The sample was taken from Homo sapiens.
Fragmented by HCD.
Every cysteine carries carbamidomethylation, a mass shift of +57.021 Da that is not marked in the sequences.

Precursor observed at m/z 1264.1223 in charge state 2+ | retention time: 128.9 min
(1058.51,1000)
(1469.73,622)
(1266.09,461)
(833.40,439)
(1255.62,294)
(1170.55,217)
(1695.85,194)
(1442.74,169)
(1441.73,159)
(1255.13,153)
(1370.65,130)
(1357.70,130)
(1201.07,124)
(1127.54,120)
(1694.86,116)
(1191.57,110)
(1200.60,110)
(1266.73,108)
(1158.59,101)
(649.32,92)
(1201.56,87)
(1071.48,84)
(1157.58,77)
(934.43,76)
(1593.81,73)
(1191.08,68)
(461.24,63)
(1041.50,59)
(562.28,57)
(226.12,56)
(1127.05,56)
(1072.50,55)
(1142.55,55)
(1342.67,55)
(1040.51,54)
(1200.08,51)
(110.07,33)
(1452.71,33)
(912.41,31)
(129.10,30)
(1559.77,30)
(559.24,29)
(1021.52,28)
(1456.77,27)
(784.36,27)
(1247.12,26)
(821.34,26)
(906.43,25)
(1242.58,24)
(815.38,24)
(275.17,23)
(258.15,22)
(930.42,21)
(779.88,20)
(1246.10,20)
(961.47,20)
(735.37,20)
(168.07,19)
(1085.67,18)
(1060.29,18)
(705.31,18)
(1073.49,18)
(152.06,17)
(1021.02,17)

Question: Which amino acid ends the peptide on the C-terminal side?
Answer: Lysine (K)

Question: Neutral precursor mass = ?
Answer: Computed: 2526.230 Da. Method: (m/z − 1.00728) × 2.

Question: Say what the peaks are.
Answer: 275.17 (y2 +QK) | 461.24 (y4 +GE) | 562.28 (y5 +T) | 649.32 (y6 +S) | 833.40 (y8 +PS) | 961.47 (y9 +Q) | 1058.51 (y10 +P) | 1157.58 (y11 +V) | 1357.70 (y13 +SL) | 1456.77 (y14 +V) | 1593.81 (y15 +H) | 821.34 (b6) | 934.43 (b7 +I) | 1071.48 (b8 +H) | 1170.55 (b9 +V) | 1370.65 (b11 +SL) | 1469.73 (b12 +V) | 735.37 (b12 2+) | 1694.86 (b14 +PQ) | 1127.05 (b20 2+) | 1191.08 (b21 2+ +Q) | 129.10 (y1-H2O) | 258.15 (y2-NH3) | 815.38 (y8-H2O) | 1040.51 (y10-H2O) | 1041.50 (y10-NH3) | 1452.71 (b12-NH3) | 906.43 (a7) | 1342.67 (a11) | 1441.73 (a12) | 1255.13 (precursor-H2O 2+) | 1255.62 (precursor-NH3 2+) | 226.12 (internal PQ) | 559.24 (internal PSSTGE) | 110.07 (imm H) | 1158.59 (y11 iso1) | 1442.74 (a12 iso1) | 1695.85 (b14 iso1)

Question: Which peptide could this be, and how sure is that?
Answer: RENFCNIHVSLVPQPSSTGEQK
ID confidence: 99%
Other possibilities: nothing close

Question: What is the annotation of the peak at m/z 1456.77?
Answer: The peak at m/z 1456.77 is assigned to y14, which represents the last 14 residues (VSLVPQPSSTGEQK), charge 1+.